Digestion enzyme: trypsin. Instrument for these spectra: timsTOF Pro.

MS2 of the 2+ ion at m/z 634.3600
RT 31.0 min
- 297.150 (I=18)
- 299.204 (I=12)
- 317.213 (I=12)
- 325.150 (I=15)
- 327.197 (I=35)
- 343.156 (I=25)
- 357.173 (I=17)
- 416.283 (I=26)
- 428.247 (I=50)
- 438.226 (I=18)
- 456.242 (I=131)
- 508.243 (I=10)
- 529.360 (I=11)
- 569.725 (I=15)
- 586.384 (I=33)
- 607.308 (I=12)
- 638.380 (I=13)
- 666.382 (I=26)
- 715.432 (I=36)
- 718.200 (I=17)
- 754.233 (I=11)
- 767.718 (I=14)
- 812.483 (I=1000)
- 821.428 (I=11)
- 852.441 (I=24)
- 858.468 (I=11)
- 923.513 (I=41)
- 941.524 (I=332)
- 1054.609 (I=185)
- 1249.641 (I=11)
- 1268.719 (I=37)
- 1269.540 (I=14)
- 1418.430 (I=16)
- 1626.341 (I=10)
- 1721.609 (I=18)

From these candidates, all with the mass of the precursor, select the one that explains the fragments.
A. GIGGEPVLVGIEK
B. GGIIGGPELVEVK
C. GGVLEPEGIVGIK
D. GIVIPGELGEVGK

Final answer: C, GGVLEPEGIVGIK.

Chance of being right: 99%
Labelled peaks:
- 317.21: y3
- 416.28: y4
- 529.36: y5
- 586.38: y6
- 715.43: y7
- 812.48: y8
- 941.52: y9
- 1054.61: y10
- 327.20: b4
- 456.24: b5
- 852.44: b9
- 299.20: y3-18
- 923.51: y9-18
- 438.23: b5-18
- 428.25: a5